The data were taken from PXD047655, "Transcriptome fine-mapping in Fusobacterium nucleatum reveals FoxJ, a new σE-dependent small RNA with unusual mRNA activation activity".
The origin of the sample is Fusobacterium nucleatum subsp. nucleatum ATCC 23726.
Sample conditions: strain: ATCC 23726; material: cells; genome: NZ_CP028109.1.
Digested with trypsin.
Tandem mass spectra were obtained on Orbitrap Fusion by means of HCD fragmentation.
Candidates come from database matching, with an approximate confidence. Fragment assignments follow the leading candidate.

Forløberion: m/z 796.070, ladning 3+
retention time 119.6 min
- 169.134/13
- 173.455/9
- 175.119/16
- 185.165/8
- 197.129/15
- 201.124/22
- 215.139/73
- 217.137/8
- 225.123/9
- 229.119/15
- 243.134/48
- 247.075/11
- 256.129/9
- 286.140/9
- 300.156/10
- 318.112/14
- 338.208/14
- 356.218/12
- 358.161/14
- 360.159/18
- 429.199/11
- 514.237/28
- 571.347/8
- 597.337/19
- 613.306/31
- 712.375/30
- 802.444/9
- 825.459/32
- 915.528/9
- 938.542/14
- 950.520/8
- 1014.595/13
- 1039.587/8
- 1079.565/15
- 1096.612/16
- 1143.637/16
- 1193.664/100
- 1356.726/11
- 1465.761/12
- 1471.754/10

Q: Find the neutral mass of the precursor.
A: In daltons, 2385.188, from (m/z − 1.00728) × 3.

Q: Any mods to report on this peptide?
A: No reportable modification.

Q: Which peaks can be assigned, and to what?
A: 175.12 (y1), 514.24 (y4), 613.31 (y5), 712.38 (y6), 825.46 (y7), 938.54 (y8), 1039.59 (y9), 1096.61 (y10), 1193.66 (y11), 597.34 (y11++), 1356.73 (y12), 1471.75 (y13), 243.13 (b2), 356.22 (b3), 225.12 (b2-H2O), 338.21 (b3-H2O), 215.14 (a2), 247.08 (int(MD)), 256.13 (int(PGT)), 300.16 (int(DAL)), 318.11 (int(MDA)), 358.16 (int(LED)), 360.16 (int(LMD)), 429.20 (int(DALE))

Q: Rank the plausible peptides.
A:
- EILMDALEDYPGTILVVSHDR (99%)

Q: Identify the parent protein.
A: ABC transporter, ATP-binding protein (uup, D5RCY8), residues 484 to 504.

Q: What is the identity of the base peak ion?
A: m/z 1193.664 represents y11, namely the last 11 residues (PGTILVVSHDR), charge 1+.

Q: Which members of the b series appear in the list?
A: b2 and b3.

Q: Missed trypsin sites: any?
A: No missed sites.